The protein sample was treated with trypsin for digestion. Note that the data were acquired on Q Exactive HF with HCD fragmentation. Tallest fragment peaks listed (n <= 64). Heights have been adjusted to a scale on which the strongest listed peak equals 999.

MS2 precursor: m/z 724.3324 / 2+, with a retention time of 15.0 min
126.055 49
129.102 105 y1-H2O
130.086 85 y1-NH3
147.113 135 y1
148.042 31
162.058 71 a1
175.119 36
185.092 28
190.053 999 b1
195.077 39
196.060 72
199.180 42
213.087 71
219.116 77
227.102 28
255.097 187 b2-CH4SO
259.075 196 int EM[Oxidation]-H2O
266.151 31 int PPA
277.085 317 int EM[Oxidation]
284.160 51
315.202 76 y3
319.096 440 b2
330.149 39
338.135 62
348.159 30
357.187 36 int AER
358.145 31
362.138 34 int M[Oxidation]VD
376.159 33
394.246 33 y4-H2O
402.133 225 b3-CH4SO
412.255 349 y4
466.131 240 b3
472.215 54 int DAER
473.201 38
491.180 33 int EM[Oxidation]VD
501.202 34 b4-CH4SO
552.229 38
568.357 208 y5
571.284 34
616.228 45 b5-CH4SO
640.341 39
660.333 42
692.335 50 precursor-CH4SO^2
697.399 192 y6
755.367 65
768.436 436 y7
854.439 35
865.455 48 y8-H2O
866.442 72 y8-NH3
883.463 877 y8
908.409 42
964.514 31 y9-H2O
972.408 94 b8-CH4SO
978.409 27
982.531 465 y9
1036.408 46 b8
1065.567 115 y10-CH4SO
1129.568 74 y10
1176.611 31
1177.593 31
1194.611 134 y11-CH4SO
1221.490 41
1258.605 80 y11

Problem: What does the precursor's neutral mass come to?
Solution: Neutral mass = 2 × (m/z − 1.00728) = 1446.650 Da.

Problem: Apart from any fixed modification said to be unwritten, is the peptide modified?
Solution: Yes, the following: acetylation on the N-terminus, oxidation on M1 and oxidation on M3.

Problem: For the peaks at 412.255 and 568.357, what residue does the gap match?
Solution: The distance between the peaks is 156.102, which fits the residue mass of arginine (R), 156.101.

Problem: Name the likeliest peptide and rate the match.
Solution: {"[Acetyl]-M[Oxidation]EM[Oxidation]VDAERPPAK": "99%"}

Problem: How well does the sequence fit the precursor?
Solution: Computed m/z 724.3314, giving +1.3 ppm error.

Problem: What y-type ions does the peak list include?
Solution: y1, y3, y4, y5, y6, y7, y8, y9, y10 and y11.